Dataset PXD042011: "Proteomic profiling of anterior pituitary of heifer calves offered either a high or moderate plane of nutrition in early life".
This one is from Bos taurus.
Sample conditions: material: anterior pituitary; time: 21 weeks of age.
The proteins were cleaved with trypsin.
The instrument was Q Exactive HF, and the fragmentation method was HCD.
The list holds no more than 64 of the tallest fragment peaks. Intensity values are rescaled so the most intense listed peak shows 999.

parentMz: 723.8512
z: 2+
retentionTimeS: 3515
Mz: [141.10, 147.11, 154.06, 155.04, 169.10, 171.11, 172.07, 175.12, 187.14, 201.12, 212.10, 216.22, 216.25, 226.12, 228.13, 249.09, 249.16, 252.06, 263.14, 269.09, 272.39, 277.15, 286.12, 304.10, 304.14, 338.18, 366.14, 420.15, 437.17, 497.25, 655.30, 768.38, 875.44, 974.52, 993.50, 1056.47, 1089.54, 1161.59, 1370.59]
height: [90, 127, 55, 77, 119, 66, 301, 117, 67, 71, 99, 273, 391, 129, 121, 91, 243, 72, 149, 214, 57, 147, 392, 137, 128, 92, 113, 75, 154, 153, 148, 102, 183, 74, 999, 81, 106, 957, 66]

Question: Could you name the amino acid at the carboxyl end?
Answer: R (arginine).

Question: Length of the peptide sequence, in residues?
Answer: A total of 12 residues.

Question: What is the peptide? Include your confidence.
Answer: NGNPAPQIMWYR
Confidence: firm

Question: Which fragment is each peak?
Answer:
- 175.12: y1
- 338.18: y2
- 655.30: y4
- 768.38: y5
- 993.50: y7
- 497.25: y7^2
- 1161.59: y9
- 172.07: b2
- 286.12: b3
- 154.06: b2-H2O
- 155.04: b2-NH3
- 269.09: b3-NH3
- 366.14: b4-NH3
- 437.17: b5-NH3
- 141.10: int(PA-CO)
- 169.10: int(PA)
- 212.10: int(NP)
- 226.12: int(PQ)

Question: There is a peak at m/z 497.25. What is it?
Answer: m/z 497.25 = y7^2; the last 7 residues (PQIMWYR), charge 2+.

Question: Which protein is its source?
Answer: Basal cell adhesion molecule (BCAM, Q9MZ08), residues 176 to 187.